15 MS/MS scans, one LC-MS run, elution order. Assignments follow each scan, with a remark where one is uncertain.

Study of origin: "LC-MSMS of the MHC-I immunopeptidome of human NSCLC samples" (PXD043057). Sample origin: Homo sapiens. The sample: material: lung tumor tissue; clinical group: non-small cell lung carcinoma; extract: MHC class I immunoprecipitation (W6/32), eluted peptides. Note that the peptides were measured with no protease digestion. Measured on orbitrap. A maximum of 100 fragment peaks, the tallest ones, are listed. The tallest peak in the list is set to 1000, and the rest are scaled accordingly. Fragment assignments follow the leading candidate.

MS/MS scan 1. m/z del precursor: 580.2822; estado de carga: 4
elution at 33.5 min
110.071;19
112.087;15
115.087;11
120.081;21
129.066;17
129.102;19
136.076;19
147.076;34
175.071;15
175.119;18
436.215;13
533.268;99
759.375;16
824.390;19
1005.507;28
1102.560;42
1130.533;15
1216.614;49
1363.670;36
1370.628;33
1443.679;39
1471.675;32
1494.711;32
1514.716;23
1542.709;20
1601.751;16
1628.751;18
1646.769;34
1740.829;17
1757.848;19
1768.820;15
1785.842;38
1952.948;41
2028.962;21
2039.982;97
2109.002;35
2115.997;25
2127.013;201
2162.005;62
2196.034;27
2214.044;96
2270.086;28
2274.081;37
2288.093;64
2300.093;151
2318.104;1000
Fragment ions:
175.12 → y1 +R
436.22 → y4 +SSS
533.27 → y5 +P
1005.51 → y10
1102.56 → y11 +P
1216.61 → y13 +GG
1363.67 → y14 +F
1494.71 → y15 +M
175.07 → b2 +SS
1370.63 → b13
1471.68 → b14 +T
1542.71 → b15 +A
1785.84 → b17 +SR
759.38 → y7-NH3
1952.95 → y18-NH3
2039.98 → y19-NH3
2127.01 → y20-NH3
2214.04 → y21-NH3
1768.82 → b17-NH3
147.08 → a2
1443.68 → a14
1514.72 → a15
1757.85 → a17
2318.10 → parent
112.09 → imm(R-NH3)
120.08 → imm(F)
136.08 → imm(Y)
Top hit: SSSSYRRMFGGPGTASRPSSSR [99%]
Calculated mass: 2317.0982 Da
Order taken from the database: S3-R7, S16-R17

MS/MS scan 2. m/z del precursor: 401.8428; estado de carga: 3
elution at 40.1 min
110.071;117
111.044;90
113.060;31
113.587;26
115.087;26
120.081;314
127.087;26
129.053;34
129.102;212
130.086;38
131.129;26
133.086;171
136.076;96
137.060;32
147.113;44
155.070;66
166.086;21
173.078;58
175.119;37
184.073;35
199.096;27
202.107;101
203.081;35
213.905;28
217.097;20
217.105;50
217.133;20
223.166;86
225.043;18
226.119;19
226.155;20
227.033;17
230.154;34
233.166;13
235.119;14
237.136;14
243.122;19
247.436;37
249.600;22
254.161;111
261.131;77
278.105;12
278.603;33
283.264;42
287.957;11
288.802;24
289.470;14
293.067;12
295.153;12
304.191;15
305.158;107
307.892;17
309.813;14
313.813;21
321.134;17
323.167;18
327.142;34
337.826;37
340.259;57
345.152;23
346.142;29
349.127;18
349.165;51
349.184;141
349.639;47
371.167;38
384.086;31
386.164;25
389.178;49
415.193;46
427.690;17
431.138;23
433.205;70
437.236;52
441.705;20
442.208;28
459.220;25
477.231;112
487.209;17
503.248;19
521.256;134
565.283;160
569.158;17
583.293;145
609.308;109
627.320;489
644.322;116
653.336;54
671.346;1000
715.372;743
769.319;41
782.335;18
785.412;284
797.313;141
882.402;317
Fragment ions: no ion series assigned
Top hit: not identified

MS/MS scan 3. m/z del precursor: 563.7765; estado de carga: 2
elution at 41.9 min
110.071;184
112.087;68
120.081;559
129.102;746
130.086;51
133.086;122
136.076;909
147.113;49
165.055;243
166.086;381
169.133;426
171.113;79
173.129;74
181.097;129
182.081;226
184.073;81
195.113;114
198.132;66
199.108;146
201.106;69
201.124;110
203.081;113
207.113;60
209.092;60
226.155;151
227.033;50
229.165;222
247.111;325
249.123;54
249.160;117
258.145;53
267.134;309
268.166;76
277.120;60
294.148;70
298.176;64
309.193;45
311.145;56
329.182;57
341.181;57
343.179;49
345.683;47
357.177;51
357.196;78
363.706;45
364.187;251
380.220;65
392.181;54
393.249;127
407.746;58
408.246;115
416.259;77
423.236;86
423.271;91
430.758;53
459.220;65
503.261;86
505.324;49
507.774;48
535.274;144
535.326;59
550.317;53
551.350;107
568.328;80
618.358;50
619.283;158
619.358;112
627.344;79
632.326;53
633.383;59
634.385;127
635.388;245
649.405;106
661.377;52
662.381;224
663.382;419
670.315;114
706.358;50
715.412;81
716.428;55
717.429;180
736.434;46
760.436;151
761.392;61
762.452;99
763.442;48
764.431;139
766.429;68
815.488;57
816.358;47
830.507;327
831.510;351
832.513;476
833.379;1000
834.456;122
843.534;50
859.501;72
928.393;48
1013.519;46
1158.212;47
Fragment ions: no ion series assigned
Top hit: no peptide assigned

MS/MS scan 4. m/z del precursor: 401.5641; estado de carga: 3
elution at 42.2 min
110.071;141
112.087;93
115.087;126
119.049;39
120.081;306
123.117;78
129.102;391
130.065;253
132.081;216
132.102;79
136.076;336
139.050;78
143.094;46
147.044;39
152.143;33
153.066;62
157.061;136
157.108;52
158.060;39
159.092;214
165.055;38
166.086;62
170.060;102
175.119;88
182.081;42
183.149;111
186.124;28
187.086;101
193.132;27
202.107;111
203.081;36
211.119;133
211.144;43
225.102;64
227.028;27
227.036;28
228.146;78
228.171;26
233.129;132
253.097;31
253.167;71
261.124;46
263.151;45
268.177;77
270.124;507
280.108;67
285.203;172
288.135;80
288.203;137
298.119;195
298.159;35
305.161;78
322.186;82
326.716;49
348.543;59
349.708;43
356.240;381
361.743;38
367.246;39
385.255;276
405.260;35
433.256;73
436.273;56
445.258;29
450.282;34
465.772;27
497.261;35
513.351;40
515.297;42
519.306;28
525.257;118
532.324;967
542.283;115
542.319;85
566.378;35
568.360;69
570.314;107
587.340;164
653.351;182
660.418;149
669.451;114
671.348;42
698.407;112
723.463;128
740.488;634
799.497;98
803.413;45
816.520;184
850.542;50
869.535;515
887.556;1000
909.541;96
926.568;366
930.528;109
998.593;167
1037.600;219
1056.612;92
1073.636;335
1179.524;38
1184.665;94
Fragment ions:
166.09 → y1 +F
322.19 → y2 +R
532.32 → y4 +PL
660.42 → y5 +K
816.52 → y6 +R
887.56 → y7 +A
1073.64 → y8 +W
1037.60 → b8
519.31 → b8²⁺
305.16 → y2-NH3
515.30 → y4-NH3
799.50 → y6-NH3
1056.61 → y8-NH3
298.12 → b2-H2O
525.26 → b4-H2O
653.35 → b5-H2O
288.14 → a2
356.24 → internal ARK
367.25 → internal PLR
542.32 → internal WARK
112.09 → imm(R-NH3)
120.08 → imm(F)
159.09 → imm(W)
Top hit: EWARKPLRF [99%]
Calculated mass: 1201.6720 Da
Order taken from the database: P6-L7

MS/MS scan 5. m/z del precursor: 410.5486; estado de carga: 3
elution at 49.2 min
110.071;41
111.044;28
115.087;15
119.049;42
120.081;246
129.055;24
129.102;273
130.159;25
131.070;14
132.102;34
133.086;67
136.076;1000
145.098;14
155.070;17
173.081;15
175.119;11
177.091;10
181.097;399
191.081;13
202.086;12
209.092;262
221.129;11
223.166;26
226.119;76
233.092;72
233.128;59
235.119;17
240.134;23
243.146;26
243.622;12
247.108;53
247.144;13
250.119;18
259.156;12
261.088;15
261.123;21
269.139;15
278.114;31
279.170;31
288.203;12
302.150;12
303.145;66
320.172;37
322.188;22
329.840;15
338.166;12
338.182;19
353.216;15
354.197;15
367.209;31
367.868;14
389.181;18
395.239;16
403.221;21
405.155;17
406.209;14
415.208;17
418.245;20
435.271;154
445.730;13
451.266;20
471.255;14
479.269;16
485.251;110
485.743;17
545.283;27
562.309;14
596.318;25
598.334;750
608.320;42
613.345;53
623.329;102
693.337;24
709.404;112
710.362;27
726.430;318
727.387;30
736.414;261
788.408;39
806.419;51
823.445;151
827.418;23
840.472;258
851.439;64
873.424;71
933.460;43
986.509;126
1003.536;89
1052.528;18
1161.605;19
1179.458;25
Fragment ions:
132.10 → y1 +L
279.17 → y2 +F
435.27 → y3 +R
598.33 → y4 +Y
726.43 → y5 +K
840.47 → y6 +N
1003.54 → y7 +Y
418.25 → y3-NH3
709.40 → y5-NH3
823.45 → y6-NH3
986.51 → y7-NH3
209.09 → b2-H2O
389.18 → b6-H2O²⁺
933.46 → b7-H2O
233.13 → internal PY-CO
243.15 → internal NK
250.12 → internal YN-CO
261.12 → internal PY
278.11 → internal YN
320.17 → internal YR
406.21 → internal YNK
562.31 → internal NKYR
120.08 → imm(F)
136.08 → imm(Y)
Top hit: EPYNKYRFL [99%]
Calculated mass: 1228.6241 Da
Order taken from the database: E1-P2

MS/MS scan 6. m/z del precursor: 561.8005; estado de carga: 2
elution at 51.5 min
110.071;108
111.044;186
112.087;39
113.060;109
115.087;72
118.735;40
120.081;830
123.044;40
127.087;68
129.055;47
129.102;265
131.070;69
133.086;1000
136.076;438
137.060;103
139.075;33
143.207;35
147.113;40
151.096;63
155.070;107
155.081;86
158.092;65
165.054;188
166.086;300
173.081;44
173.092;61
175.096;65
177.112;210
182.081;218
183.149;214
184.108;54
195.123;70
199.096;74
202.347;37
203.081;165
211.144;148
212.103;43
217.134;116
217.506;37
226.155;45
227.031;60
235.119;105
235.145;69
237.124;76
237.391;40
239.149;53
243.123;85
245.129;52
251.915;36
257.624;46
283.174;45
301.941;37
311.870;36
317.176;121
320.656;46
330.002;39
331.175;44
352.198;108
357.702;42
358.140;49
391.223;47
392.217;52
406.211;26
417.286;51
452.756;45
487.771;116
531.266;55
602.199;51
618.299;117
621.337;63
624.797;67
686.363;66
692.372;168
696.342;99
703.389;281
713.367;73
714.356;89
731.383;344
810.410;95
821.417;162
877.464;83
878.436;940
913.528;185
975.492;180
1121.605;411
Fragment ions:
182.08 → y1 +Y
392.22 → y3 +PI
212.10 → b2 +NP
531.27 → b4 +YR
618.30 → b5 +S
731.38 → b6 +L
358.14 → b3-NH3
257.62 → b4-NH3²⁺
713.37 → b6-H2O
714.36 → b6-NH3
406.21 → b7-NH3²⁺
184.11 → a2
703.39 → a6
112.09 → imm(R-NH3)
136.08 → imm(Y)
Top hit: NPYRSLPIY [80%]

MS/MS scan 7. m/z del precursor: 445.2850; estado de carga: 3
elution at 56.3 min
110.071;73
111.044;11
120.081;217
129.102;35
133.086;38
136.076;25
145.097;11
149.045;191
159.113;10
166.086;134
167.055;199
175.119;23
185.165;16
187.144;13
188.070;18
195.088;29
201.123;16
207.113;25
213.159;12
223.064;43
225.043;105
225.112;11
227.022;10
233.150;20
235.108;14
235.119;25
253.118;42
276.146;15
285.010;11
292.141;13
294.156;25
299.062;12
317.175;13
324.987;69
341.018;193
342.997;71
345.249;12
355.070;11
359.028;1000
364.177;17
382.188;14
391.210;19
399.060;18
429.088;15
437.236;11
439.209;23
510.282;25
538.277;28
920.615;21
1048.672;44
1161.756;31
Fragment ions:
175.12 → y1 +R
920.62 → y7
1048.67 → y8 +Q
1161.76 → y9 +I
145.10 → a2
110.07 → imm(H)
Top hit: ATIQLIRILHR [50%]

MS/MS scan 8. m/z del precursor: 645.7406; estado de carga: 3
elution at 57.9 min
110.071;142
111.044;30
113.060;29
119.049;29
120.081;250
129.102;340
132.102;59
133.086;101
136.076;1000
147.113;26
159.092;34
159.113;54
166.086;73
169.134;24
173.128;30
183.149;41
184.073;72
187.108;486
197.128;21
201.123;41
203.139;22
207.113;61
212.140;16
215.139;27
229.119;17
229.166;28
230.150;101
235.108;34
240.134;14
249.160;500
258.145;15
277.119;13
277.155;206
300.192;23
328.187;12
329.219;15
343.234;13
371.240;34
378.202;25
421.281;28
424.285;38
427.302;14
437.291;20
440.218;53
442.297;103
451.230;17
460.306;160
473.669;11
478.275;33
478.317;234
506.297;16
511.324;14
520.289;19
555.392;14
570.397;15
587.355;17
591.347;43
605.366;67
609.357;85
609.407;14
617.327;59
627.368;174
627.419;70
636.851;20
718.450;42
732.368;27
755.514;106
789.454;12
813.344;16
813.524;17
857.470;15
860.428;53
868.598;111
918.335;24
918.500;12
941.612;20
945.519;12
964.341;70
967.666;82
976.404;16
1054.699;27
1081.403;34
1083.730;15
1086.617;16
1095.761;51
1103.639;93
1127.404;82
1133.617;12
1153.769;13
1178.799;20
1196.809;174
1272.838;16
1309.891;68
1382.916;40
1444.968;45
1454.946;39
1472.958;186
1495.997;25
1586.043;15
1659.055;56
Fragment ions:
187.11 → y2 +PA
300.19 → y3 +L
813.52 → y8
941.61 → y9 +K
1054.70 → y10 +L
1153.77 → y11 +V
1382.92 → y13 +TK
1496.00 → y14 +I
1659.06 → y15 +Y
277.16 → b2 +YL
440.22 → b3 +Y
718.45 → b12²⁺
249.16 → a2
329.22 → internal TKV
343.23 → internal ITK
378.20 → internal YIT
427.30 → internal LKGK
506.30 → internal YITK
136.08 → imm(Y)
Top hit: YLYITKVLKGKKLSLPA [98%]
Calculated mass: 1934.1969 Da
Order taken from the database: Y1-L2, T5-K6, G10-K12, L13-S14, P16-A17

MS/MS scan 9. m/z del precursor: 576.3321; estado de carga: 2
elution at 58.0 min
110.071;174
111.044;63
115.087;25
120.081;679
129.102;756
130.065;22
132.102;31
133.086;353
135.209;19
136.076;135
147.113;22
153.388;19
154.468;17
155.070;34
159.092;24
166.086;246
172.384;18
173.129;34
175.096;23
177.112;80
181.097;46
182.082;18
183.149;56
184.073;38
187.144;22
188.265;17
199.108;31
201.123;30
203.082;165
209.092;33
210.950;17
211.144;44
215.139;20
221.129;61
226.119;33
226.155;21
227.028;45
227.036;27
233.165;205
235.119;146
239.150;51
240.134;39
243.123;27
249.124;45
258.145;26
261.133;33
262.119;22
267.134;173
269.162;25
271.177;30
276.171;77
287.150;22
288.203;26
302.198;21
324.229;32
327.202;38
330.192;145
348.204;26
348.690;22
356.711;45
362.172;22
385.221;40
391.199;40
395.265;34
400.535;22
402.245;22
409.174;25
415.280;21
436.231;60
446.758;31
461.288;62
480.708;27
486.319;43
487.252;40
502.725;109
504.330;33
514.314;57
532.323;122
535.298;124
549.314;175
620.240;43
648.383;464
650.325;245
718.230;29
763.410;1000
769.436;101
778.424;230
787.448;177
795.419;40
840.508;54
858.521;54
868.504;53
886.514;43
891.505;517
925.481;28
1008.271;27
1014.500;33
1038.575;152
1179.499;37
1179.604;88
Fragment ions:
132.10 → y1 +I
288.20 → y2 +R
402.25 → y3 +N
549.31 → y4 +F
648.38 → y5 +V
763.41 → y6 +D
891.51 → y7 +K
1038.58 → y8 +F
271.18 → y2-NH3
385.22 → y3-NH3
487.25 → b4-NH3
233.17 → a2
362.17 → internal DVF
391.20 → internal FKD
120.08 → imm(F)
Top hit: IFKDVFNRI [99%]
Calculated mass: 1150.6499 Da
Order taken from the database: none
Probably co-isolated: HPIIAPTGVTF (2+), giving y1 166.09, b2 235.12, y2 267.13, b3 348.20, b4 461.29, b5 532.32, b8 787.45, b9 886.51

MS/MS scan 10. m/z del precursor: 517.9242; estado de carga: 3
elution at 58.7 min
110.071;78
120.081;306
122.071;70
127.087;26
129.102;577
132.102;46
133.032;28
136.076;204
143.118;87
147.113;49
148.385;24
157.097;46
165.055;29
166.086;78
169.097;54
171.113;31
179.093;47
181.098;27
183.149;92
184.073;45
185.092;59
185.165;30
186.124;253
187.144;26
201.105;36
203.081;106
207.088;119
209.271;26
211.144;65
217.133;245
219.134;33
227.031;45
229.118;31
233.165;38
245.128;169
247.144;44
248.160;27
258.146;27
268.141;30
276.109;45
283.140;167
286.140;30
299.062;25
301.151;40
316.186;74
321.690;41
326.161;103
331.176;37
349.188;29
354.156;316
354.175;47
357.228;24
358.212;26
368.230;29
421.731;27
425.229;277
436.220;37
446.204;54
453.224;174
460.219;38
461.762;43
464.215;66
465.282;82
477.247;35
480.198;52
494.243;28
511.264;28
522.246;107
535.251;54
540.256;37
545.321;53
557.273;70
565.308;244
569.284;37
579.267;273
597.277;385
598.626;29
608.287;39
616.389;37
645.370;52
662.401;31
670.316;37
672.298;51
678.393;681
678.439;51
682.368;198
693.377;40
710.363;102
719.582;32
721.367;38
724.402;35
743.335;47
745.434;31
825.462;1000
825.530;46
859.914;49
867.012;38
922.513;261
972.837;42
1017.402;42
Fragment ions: no ion series assigned
Top hit: no peptide assigned

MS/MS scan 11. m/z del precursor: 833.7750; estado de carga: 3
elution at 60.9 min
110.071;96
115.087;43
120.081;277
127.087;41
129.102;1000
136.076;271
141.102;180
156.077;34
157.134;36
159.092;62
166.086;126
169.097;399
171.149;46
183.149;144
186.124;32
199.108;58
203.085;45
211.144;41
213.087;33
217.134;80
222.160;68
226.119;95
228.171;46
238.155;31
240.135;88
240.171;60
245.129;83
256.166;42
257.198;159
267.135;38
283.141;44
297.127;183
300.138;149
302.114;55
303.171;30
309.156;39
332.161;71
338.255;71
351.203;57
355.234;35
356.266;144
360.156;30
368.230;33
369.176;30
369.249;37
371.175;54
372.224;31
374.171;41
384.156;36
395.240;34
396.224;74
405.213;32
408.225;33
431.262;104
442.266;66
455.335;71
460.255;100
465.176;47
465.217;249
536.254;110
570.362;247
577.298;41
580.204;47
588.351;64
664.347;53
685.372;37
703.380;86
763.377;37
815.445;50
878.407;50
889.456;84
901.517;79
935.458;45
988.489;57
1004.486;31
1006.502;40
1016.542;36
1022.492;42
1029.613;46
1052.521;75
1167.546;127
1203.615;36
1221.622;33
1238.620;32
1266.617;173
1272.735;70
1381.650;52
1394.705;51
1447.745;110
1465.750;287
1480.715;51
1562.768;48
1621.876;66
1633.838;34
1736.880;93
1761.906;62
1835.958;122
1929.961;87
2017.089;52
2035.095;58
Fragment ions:
166.09 → y1 +F
297.13 → y2 +M
465.22 → y4 +PA
536.25 → y5 +A
664.35 → y6 +K
1929.96 → y16
257.20 → b2 +KK
129.10 → b2²⁺
356.27 → b3 +V
455.34 → b4 +V
228.17 → b4²⁺
570.36 → b5 +D
901.52 → b8 +PFS
1029.61 → b9 +K
1272.74 → b11 +KD
1621.88 → b13 +WY
1835.96 → b15 +DV
2035.10 → b17 +KA
240.17 → b2-NH3
338.26 → b3-H2O
2017.09 → b17-H2O
141.10 → internal AP-CO
169.10 → internal AP
203.09 → internal AM
213.09 → internal DP
217.13 → internal PF-CO
240.14 → internal APA
245.13 → internal PF
300.14 → internal PAM
302.11 → internal DW
332.16 → internal PFS
360.16 → internal DPF
368.23 → internal KAPA
371.18 → internal APAM
372.22 → internal KKD
442.27 → internal KVVD
460.26 → internal PFSK
465.18 → internal DWY
580.20 → internal DWYD
588.35 → internal PFSKK
703.38 → internal PFSKKD
120.08 → imm(F)
136.08 → imm(Y)
159.09 → imm(W)
Top hit: KKVVDPFSKKDWYDVKAPAMF [99%]
Calculated mass: 2498.3032 Da
Order taken from the database: P6-S8, K10-D11, W12-Y13, D14-V15, P18-A19

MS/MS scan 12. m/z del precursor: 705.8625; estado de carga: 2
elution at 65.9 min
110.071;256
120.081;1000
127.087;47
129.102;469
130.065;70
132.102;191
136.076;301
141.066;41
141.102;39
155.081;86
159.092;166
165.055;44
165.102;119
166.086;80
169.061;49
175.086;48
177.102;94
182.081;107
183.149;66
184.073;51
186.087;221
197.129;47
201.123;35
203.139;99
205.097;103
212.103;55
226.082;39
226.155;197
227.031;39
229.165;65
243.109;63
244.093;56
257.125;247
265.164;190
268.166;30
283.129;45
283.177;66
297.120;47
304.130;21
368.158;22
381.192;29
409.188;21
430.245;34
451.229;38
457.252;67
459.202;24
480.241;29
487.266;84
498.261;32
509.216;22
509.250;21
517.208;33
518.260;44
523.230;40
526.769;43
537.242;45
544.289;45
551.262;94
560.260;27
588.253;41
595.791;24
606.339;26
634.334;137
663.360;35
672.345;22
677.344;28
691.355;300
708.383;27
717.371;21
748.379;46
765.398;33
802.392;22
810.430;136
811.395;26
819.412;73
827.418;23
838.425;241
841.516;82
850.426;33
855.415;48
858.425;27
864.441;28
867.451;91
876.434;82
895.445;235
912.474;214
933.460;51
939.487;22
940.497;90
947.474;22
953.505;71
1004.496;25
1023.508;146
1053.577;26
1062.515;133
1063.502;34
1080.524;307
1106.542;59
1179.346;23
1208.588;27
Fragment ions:
132.10 → y1 +L
203.14 → y2 +A
205.10 → b2 +FG
430.25 → b4 +PK
487.27 → b5 +G
634.33 → b6 +F
691.36 → b7 +G
838.43 → b8 +F
895.45 → b9 +G
1023.51 → b10 +Q
1080.52 → b11 +G
1208.59 → b13 +AG
1062.52 → b11-H2O
1063.50 → b11-NH3
595.79 → b13-H2O²⁺
177.10 → a2
606.34 → a6
663.36 → a7
810.43 → a8
867.45 → a9
186.09 → internal GAG
243.11 → internal GQG
257.13 → internal QGA
283.18 → internal GPK
409.19 → internal GFGF
120.08 → imm(F)
Top hit: FGPKGFGFGQGAGAL [99%]
Calculated mass: 1409.7092 Da
Order taken from the database: F1-G2, P3-K4, A12-G13

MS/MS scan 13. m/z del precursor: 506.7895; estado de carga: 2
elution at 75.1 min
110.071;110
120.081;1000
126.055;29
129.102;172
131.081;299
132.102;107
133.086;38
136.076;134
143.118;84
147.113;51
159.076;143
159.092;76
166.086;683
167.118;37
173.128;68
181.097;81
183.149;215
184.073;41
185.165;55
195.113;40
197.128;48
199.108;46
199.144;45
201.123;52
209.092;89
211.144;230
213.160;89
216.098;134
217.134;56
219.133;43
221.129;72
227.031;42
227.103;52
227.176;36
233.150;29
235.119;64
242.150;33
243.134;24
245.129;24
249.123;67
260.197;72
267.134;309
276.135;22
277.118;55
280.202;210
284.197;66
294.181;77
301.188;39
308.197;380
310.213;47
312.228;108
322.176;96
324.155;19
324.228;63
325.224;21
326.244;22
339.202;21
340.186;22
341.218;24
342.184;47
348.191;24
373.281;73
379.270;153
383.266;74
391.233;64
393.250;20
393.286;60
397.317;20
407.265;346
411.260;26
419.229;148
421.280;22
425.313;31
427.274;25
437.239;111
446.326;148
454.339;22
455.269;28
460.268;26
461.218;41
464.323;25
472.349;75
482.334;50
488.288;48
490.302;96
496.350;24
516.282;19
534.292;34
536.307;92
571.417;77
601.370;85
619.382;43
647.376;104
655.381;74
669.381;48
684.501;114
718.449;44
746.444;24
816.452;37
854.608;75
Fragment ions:
166.09 → y1 +F
267.13 → y2 +T
227.10 → b2 +EP
340.19 → b3 +L
437.24 → b4 +P
534.29 → b5 +P
647.38 → b6 +I
746.44 → b7 +V
249.12 → y2-H2O
348.19 → y3-H2O
655.38 → y6-H2O
209.09 → b2-H2O
322.18 → b3-H2O
419.23 → b4-H2O
516.28 → b5-H2O
199.11 → a2
619.38 → a6
718.45 → a7
308.20 → internal PLP
310.21 → internal PIV
407.27 → internal PPIV
411.26 → internal PIVT
421.28 → internal LPPI
120.08 → imm(F)
Top hit: EPLPPIVTF [98%]
Calculated mass: 1011.5641 Da
Order taken from the database: E1-P2

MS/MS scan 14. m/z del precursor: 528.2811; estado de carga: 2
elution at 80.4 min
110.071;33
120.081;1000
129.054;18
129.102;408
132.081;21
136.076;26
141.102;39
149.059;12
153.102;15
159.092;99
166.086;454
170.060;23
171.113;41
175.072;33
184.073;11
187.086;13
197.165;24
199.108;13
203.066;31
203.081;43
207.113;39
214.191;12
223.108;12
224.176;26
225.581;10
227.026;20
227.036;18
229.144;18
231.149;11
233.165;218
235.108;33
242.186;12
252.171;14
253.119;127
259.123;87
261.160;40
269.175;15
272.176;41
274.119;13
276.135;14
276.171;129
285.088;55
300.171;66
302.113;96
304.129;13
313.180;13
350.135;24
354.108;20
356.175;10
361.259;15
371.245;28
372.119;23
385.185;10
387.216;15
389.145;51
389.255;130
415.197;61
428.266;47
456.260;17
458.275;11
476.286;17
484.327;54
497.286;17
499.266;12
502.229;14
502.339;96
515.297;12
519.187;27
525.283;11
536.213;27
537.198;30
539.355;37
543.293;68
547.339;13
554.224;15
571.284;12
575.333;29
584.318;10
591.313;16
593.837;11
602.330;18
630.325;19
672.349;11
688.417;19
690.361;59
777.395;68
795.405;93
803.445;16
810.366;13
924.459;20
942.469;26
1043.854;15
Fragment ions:
166.09 → y1 +F
253.12 → y2 +S
554.22 → y4 +WD
795.41 → y6 +KI
942.47 → y7 +F
261.16 → b2 +LF
389.26 → b3 +K
502.34 → b4 +I
688.42 → b5 +W
803.45 → b6 +D
235.11 → y2-H2O
350.14 → y3-H2O
536.21 → y4-H2O
777.40 → y6-H2O
924.46 → y7-H2O
371.25 → b3-H2O
484.33 → b4-H2O
233.17 → a2
361.26 → a3
175.07 → internal DS-CO
203.07 → internal DS
214.19 → internal KI-CO
242.19 → internal KI
272.18 → internal IW-CO
274.12 → internal WD-CO
276.17 → internal FK
300.17 → internal IW
302.11 → internal WD
389.15 → internal WDS
415.20 → internal IWD
428.27 → internal KIW
502.23 → internal IWDS
543.29 → internal KIWD
575.33 → internal FKIW
120.08 → imm(F)
159.09 → imm(W)
Top hit: LFKIWDSF [98%]
Calculated mass: 1054.5488 Da
Order taken from the database: none

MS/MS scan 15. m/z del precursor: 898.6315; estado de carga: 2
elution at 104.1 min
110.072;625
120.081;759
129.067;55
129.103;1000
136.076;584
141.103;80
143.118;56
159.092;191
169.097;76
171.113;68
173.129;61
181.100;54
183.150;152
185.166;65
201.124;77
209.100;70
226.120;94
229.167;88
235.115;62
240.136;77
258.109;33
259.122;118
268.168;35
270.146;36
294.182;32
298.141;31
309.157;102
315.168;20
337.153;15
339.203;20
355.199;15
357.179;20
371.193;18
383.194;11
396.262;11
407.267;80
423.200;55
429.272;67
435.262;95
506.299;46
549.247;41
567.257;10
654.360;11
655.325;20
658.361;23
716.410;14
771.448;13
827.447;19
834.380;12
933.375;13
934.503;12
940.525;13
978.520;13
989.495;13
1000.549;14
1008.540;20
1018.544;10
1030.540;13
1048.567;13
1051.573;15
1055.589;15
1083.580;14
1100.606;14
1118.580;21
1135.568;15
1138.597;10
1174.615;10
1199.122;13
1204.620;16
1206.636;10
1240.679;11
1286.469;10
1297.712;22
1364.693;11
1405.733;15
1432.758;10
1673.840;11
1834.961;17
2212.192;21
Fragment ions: no ion series assigned
Top hit: no peptide assigned